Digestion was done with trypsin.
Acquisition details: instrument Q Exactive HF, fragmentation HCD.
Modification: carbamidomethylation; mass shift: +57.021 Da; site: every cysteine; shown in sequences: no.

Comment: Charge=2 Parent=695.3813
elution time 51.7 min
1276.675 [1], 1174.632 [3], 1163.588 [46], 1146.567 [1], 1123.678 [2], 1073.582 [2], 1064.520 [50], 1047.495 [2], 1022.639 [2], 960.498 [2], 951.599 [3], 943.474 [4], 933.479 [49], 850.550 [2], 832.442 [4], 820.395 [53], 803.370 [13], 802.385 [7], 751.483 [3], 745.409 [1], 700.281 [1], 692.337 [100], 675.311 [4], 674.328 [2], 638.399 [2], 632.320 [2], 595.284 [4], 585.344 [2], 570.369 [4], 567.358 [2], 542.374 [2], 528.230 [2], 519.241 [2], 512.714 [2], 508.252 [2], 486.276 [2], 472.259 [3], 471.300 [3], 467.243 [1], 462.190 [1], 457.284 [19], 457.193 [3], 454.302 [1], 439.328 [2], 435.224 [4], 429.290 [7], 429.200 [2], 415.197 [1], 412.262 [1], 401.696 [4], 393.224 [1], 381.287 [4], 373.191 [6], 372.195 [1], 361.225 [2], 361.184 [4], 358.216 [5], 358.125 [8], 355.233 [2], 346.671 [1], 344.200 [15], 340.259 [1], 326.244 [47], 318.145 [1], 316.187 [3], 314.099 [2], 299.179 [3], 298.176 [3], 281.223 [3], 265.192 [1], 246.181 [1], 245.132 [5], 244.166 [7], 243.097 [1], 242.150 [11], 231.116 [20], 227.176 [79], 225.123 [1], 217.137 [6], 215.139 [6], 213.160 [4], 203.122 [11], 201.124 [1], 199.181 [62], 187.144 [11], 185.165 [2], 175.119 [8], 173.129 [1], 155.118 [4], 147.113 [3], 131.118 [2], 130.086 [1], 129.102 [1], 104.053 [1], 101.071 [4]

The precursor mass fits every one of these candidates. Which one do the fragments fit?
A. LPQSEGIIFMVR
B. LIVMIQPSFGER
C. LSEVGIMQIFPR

Final answer: B, LIVMIQPSFGER. Match counts for b and y ions: 2 for A, 16 for B and 3 for C.

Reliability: high, 99%
Ions assigned: 101.071 = imm Q, 104.053 = imm M, 175.119 = y1, 185.165 = internal-IV-CO, 199.181 = a2, 203.122 = internal-VM-CO, 213.160 = internal-IV, 217.137 = internal-MI-CO, 227.176 = b2, 231.116 = internal-VM, 242.150 = internal-IQ, 245.132 = internal-MI, 326.244 = b3, 344.200 = internal-IVM, 346.671 = y6++, 361.184 = y3, 373.191 = internal-MIQ, 401.696 = y7-H2O++, 429.290 = a4, 457.284 = b4, 467.243 = y8++, 472.259 = internal-VMIQ, 508.252 = y4, 542.374 = a5, 570.369 = b5, 595.284 = y5, 674.328 = y6-H2O, 675.311 = y6-NH3, 692.337 = y6, 802.385 = y7-H2O, 803.370 = y7-NH3, 820.395 = y7, 933.479 = y8, 1047.495 = y9-NH3, 1064.520 = y9, 1146.567 = y10-NH3, 1163.588 = y10, 1276.675 = y11